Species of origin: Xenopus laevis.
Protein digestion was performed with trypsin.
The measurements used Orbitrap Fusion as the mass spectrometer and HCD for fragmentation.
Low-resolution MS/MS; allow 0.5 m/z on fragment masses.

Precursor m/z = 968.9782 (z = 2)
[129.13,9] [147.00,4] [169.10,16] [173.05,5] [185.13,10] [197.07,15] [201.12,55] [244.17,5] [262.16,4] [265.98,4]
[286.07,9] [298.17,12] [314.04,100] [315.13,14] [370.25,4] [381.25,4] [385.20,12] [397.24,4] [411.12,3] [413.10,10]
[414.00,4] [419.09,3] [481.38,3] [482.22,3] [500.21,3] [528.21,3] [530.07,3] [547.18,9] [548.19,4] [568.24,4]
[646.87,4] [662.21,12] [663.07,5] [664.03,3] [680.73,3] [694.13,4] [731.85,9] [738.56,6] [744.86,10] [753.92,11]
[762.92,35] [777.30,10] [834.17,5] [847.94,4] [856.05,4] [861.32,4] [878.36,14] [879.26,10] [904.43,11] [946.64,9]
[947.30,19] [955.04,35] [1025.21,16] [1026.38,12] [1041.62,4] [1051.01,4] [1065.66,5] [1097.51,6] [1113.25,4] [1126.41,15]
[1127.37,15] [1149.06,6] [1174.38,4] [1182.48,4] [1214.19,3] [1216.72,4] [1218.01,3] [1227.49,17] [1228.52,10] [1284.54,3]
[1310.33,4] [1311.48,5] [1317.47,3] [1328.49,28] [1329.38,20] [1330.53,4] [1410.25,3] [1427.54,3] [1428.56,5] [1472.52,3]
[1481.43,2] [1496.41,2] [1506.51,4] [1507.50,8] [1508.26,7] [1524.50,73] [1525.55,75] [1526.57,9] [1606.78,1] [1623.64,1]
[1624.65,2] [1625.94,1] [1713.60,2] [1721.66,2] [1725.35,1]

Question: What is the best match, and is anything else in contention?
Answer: AEIVPVTTTFTDDQGNTK
Confidence: 0.99

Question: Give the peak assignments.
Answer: 147.00 (y1), 173.05 (a2), 201.12 (b2), 286.07 (a3), 314.04 (b3), 385.20 (a4), 413.10 (b4), 419.09 (y4), 482.22 (a5), 530.07 (y5-NH3), 547.18 (y5), 548.19 (y5 13C), 662.21 (y6), 663.07 (y6 13C), 753.92 (y14-H2O++), 762.92 (y14++), 777.30 (y7), 861.32 (y8-NH3), 878.36 (y8), 879.26 (y8 13C), 1025.21 (y9), 1026.38 (y9 13C), 1126.41 (y10), 1227.49 (y11), 1228.52 (y11 13C), 1311.48 (y12-NH3), 1328.49 (y12), 1329.38 (y12 13C), 1427.54 (y13), 1506.51 (y14-H2O), 1507.50 (y14-NH3), 1524.50 (y14), 1525.55 (y14 13C), 1623.64 (y15)